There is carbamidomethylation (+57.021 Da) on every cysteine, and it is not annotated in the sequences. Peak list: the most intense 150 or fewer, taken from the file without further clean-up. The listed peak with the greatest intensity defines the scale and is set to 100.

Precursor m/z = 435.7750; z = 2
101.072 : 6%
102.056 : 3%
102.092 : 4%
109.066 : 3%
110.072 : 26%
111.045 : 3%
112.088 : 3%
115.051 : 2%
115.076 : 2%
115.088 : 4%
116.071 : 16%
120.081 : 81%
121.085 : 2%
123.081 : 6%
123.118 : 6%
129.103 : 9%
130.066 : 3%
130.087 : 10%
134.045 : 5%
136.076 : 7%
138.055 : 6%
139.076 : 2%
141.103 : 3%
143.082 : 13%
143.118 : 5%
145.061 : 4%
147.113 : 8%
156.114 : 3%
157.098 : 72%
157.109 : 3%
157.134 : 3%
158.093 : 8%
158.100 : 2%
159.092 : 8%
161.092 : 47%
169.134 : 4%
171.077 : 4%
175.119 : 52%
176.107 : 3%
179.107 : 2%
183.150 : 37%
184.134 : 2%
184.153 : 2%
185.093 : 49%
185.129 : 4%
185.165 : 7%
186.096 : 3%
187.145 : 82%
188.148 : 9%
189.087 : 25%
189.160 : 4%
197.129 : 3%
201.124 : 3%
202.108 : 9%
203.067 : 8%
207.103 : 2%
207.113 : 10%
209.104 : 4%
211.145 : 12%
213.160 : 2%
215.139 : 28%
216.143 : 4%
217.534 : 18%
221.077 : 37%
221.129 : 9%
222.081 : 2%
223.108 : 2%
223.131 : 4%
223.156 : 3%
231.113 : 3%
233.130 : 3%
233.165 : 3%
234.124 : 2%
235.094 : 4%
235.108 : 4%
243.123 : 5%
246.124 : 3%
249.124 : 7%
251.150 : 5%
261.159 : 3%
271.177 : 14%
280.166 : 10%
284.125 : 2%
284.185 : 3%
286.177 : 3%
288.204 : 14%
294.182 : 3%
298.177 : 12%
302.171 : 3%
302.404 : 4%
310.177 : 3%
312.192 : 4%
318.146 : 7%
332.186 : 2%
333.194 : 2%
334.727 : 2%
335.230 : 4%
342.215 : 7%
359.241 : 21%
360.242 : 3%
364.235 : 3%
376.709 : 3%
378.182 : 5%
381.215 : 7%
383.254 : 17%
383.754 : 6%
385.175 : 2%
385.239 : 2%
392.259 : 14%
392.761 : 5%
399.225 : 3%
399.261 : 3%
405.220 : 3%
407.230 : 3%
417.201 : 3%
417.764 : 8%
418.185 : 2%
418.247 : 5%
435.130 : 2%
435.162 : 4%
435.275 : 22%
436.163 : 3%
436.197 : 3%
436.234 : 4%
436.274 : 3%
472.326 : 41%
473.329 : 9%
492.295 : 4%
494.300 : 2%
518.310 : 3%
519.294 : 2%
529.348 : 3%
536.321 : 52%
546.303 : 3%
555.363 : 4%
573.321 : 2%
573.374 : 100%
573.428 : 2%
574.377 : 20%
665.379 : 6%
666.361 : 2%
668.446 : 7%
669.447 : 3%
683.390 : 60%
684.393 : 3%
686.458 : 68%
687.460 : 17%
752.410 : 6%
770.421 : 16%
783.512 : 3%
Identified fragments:
mz,ion
112.088,immonium R-NH3
157.098,a(2)+
157.109,y(1)-H2O+
158.093,y(1)-NH3+
175.119,y(1)+
185.093,b(2)+
186.096,b(2)+ iso1
271.177,y(2)-NH3+
280.166,b(3)-H2O+
286.177,TLA internal
288.204,y(2)+
294.182,PLT-H2O internal
298.177,b(3)+
312.192,PLT internal
334.727,y(6)-H2O++
342.215,y(3)-NH3+
359.241,y(3)+
360.242,y(3)+ iso1
381.215,b(4)-H2O+
383.254,y(7)-H2O++
383.754,y(7)-H2O++ iso1
392.259,y(7)++
392.761,y(7)++ iso1
399.225,b(4)+
399.261,LTLA internal
472.326,y(4)+
473.329,y(4)+ iso1
494.300,b(5)-H2O+
555.363,y(5)-H2O+
573.374,y(5)+
574.377,y(5)+ iso1
668.446,y(6)-H2O+
669.447,y(6)-H2O+ iso1
686.458,y(6)+
687.460,y(6)+ iso1
783.512,y(7)+
Plausible peptides:
- SPLTLALR - 0.99
Monoisotopic mass: 869.5335 Da
Precursor mass error: +2.3 ppm
Matched intensity: 39%
Bonds covered: 7 of 7
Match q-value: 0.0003
Protein match: Midnolin (MIDN, Q504T8)
Position in protein: 137-144
Protein's organism: Homo sapiens
Precursor neutral mass: 869.535 Da
Residues the ladder does not order: none

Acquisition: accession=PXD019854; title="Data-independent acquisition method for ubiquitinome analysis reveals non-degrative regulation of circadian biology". The sample derives from Homo sapiens. Sample conditions: strain: U2OS; material: cells; treatment: MG132 (proteasome inhibitor); dose: 10 µM; time: 4 h; medium: DMEM with 10% fetal bovine serum; extract: diGly (K-ε-GG) antibody enrichment; fraction: pool P2. Digestion was done with trypsin. Mass spectrometer: Q Exactive. Fragmentation method: HCD.